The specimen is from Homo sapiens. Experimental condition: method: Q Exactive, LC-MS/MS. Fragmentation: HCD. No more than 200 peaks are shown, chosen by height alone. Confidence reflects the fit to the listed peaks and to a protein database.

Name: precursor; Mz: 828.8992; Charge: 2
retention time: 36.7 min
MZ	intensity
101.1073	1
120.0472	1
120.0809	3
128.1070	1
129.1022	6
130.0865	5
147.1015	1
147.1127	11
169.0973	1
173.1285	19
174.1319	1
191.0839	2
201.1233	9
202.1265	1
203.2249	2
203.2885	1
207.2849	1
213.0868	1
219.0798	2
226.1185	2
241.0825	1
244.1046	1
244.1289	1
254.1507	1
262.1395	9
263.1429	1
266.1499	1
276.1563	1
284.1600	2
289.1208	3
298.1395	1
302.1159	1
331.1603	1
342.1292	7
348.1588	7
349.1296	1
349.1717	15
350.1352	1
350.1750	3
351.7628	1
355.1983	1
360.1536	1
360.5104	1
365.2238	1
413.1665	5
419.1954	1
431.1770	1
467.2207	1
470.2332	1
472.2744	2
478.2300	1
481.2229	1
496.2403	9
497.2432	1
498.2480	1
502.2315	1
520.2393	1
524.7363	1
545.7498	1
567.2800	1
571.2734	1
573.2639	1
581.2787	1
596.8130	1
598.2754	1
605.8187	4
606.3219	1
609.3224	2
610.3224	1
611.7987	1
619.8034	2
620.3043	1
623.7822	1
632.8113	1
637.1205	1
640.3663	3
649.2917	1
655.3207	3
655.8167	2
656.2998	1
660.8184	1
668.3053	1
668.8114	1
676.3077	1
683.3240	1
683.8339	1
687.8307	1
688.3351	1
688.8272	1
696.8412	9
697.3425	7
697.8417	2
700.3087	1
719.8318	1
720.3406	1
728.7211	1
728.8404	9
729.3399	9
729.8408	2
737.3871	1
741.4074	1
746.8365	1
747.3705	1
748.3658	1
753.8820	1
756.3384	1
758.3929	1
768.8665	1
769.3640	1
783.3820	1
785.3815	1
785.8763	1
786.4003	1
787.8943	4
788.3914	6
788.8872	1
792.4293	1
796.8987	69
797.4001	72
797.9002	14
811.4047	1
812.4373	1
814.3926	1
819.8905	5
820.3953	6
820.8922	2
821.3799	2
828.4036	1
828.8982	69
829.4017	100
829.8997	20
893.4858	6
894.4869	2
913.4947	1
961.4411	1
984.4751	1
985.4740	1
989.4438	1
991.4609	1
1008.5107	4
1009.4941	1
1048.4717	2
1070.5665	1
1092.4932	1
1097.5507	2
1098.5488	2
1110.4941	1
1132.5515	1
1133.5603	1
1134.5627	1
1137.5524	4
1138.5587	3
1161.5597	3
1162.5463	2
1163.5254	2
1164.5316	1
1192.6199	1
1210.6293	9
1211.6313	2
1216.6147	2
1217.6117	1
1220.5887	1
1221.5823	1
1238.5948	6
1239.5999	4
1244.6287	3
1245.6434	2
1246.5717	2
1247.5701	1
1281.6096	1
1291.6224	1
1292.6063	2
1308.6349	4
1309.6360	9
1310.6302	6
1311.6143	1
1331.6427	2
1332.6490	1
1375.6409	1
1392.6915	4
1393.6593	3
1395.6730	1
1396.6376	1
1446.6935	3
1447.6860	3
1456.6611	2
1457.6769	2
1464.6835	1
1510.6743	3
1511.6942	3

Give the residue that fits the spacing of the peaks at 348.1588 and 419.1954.
Observed difference: 71.0366. Matching residue: alanine (A). Residue mass: 71.0371.

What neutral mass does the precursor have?
Multiplying (m/z − 1.00728) by 2 gives a neutral mass of 1655.784 Da.

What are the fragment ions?
precursor²⁺ M+1 = 829.4017, precursor-CH4SO²⁺ M+1 = 797.4001, precursor-CH4SO²⁺ = 796.8987, precursor²⁺ = 828.8982, precursor²⁺ M+2 = 829.8997, a2 = 173.1285, y3 = 349.1717, precursor-CH4SO²⁺ M+2 = 797.9002, y1 = 147.1127, y2 = 262.1395, y12²⁺ M+1 = 729.3399, y11 = 1309.6360, y4 = 496.2403, y12-CH4SO²⁺ = 696.8412, y12²⁺ = 728.8404, b2 = 201.1233, y12-CH4SO²⁺ M+1 = 697.3425, b3 = 348.1588, y1-H2O = 129.1022, y11 M+1 = 1310.6302, y10 = 1238.5948, y7 = 893.4858, precursor-H2O²⁺ M+1 = 820.3953, y1-NH3 = 130.0865, precursor-H2O²⁺ = 819.8905, b11 = 1308.6349, y8 = 1008.5107, y10 M+1 = 1239.5999, y9 = 1137.5524, b13-CH4SO M+1 = 1447.6860, b13 = 1510.6743, imm F = 120.0809, b11-CH4SO = 1244.6287, b10 = 1161.5597, b13-CH4SO = 1446.6935, y3 M+1 = 350.1750, y9 M+1 = 1138.5587, y11²⁺ = 655.3207, b10-CH4SO = 1097.5507, b3-CH4SO = 284.1600, internal M[Oxidation]A = 219.0798, y11-NH3 = 1292.6063, y7 M+1 = 894.4869, y10²⁺ = 619.8034, precursor-H2O²⁺ M+2 = 820.8922, y5 = 609.3224, y12²⁺ M+2 = 729.8408, internal M[Oxidation]A-CO = 191.0839, y12-CH4SO²⁺ M+2 = 697.8417, b9 = 1048.4717, y12 M+1 = 1457.6769, y11²⁺ M+1 = 655.8167, y12 = 1456.6611, b10-CH4SO M+1 = 1098.5488, b4 = 419.1954, a10 = 1133.5603, y4 M+1 = 497.2432, b9-CH4SO = 984.4751, y10-NH3 = 1221.5823, y3-H2O = 331.1603, y5 M+1 = 610.3224, b4-CH4SO = 355.1983, b9-CH4SO M+1 = 985.4740, b10²⁺ = 581.2787, y2-H2O = 244.1289, y12-H2O²⁺ = 719.8318, a2 M+1 = 174.1319, y10-H2O = 1220.5887, y2 M+1 = 263.1429, a10 M+1 = 1134.5627, internal FSD = 350.1352, y10²⁺ M+1 = 620.3043, b5-H2O = 502.2315, y13²⁺ M+1 = 785.8763, y13²⁺ = 785.3815, y6 = 737.3871, b5 = 520.2393, b2 M+1 = 202.1265, b9²⁺ = 524.7363, b6 = 649.2917, y4-H2O = 478.2300, imm K = 101.1073, b13-H2O²⁺ = 746.8365, y4 M+2 = 498.2480

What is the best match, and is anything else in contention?
SIM[Oxidation]ATEDRQLFSDK (99%)